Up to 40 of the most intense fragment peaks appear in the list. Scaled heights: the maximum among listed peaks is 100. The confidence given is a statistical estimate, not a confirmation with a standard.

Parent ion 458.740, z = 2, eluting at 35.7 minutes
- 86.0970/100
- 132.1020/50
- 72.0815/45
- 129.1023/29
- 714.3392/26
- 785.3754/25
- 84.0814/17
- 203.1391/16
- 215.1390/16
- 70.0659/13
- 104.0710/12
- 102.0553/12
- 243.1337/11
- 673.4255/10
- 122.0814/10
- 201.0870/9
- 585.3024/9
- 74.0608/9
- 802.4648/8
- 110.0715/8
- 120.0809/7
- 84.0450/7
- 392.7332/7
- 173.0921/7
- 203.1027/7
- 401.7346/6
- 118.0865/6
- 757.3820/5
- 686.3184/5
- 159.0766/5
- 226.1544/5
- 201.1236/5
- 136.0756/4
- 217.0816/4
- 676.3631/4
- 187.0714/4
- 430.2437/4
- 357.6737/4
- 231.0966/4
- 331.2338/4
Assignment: VERAEEAL (85%); alternatively another sequence or form (15%)
Mods: none
Elemental formula: C38H65N11O15
Theoretical neutral mass: 915.4662 Da
Bonds covered: 3 of 7
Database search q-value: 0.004
From protein: NPC intracellular cholesterol transporter 1 (NPC1, O15118)
Species: Homo sapiens
Measured neutral mass: 915.465 Da
Order not fixed by the main ion series: V1-E5
Ion assignments:
- 86.0970/100 imm. L/I
- 132.1020/50 y1
- 72.0815/45 imm. V
- 129.1023/29 ?
- 714.3392/26 b6
- 785.3754/25 b7
- 84.0814/17 ?
- 203.1391/16 y2
- 215.1390/16 ?
- 70.0659/13 ?
- 104.0710/12 ?
- 102.0553/12 imm. E
- 243.1337/11 ?
- 673.4255/10 ?
- 122.0814/10 ?
- 201.0870/9 int(AE)
- 585.3024/9 b5
- 74.0608/9 ?
- 802.4648/8 ?
- 110.0715/8 ?
- 120.0809/7 ?
- 84.0450/7 imm. E-H2O
- 392.7332/7 ?
- 173.0921/7 int(AE-CO)
- 203.1027/7 ?
- 401.7346/6 ?
- 118.0865/6 ?
- 757.3820/5 a7
- 686.3184/5 ?
- 159.0766/5 ?
- 226.1544/5 ?
- 201.1236/5 a2
- 136.0756/4 ?
- 217.0816/4 ?
- 676.3631/4 ?
- 187.0714/4 ?
- 430.2437/4 ?
- 357.6737/4 b6(2+)
- 231.0966/4 ?
- 331.2338/4 ?

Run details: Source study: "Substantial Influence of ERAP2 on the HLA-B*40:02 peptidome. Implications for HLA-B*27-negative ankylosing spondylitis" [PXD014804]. Species: Homo sapiens. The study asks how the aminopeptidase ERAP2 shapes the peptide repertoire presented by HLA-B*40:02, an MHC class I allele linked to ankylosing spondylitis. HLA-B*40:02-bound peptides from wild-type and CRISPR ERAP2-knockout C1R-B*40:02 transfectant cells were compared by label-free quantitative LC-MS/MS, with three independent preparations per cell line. Sample details: strain: HMy2.C1R transfected with HLA-B*40:02; material: B lymphoblastoid cells; extract: HLA class I-bound peptides (W6/32 immunoaffinity, acid elution). Digestion: none; peptides measured without protease treatment. Tandem mass spectra were obtained on Q Exactive by means of HCD fragmentation.